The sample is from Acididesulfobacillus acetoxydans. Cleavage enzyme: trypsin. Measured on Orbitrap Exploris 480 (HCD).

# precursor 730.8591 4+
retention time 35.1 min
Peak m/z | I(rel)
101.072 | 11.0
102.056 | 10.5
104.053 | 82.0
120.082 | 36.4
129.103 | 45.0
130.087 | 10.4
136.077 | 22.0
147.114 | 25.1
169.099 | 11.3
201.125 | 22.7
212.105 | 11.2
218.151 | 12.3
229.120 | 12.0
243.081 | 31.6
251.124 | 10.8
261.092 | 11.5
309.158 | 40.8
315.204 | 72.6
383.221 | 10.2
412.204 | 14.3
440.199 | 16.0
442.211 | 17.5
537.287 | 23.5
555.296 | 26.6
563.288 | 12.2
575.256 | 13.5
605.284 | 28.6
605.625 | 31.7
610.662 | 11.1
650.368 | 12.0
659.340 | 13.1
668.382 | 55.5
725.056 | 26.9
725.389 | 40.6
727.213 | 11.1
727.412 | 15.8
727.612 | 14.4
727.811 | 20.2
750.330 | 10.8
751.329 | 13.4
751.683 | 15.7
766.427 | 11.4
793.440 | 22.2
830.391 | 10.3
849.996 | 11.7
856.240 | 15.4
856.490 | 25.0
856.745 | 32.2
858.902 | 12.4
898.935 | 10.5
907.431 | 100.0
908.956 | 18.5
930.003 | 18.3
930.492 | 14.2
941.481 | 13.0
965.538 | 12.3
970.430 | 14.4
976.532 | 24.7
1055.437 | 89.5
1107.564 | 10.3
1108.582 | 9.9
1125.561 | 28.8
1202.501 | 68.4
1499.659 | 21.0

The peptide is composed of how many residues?
26 residues.

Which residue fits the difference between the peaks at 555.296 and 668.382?
Peak-to-peak difference 113.086; matches leucine or isoleucine (L/I), residue mass 113.084.

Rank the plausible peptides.
PAWSILPPNMPGYQENPSGYKYDPAK 99%

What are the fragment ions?
y16++ = 907.431, M immonium = 104.053, y3 = 315.204, b6 = 668.382, y1-H2O = 129.103, PPN internal = 309.158, y10 = 1125.561, y16+++ = 605.284, b5 = 555.296, y1 = 147.114, b9 = 976.532, b5-H2O = 537.287, y2-NH3 = 201.125, Y immonium = 136.077, b4 = 442.211, PPNM internal = 440.199, y20+++ = 751.683, y8 = 941.481, y15++ = 858.902, y2 = 218.151, y10++ = 563.288, b6-H2O = 650.368, b2 = 169.099, PN internal = 212.105, Q immonium = 101.072, E immonium = 102.056, y1-NH3 = 130.087, y14++ = 830.391, b10 = 1107.564